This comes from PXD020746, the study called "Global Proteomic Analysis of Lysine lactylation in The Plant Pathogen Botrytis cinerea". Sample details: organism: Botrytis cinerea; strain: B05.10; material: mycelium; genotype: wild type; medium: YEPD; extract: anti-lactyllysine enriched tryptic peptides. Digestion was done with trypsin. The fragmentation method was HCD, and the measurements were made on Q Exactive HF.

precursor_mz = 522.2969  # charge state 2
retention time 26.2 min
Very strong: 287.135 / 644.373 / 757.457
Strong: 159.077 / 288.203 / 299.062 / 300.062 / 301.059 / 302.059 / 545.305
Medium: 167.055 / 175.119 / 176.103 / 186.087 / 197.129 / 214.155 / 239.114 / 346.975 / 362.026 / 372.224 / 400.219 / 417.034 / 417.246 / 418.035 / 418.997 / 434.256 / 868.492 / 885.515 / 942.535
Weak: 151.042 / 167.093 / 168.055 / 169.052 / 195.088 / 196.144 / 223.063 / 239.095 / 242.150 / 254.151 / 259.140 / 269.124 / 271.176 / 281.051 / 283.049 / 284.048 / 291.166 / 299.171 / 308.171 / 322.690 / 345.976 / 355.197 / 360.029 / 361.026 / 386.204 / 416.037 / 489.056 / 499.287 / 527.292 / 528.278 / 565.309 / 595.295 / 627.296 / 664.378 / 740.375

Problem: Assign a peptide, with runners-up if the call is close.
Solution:
1. TGQIVQELR (99%)

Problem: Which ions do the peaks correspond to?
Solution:
175.119 → y1
288.203 → y2
417.246 → y3
545.305 → y4
644.373 → y5
322.690 → y5^2+
757.457 → y6
885.515 → y7
942.535 → y8
159.077 → b2
287.135 → b3
400.219 → b4
499.287 → b5
271.176 → y2-NH3
527.292 → y4-H2O
528.278 → y4-NH3
868.492 → y7-NH3
434.256 → y7-H2O^2+
269.124 → b3-H2O
259.140 → a3
372.224 → a4
186.087 → internal GQ
214.155 → internal QI-CO
242.150 → internal QI
299.171 → internal GQI

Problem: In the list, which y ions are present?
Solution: y1, y2, y3, y4, y5, y6, y7 and y8.

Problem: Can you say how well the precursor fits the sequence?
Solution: The deviation from the calculated m/z of 522.2958 is +2.0 ppm.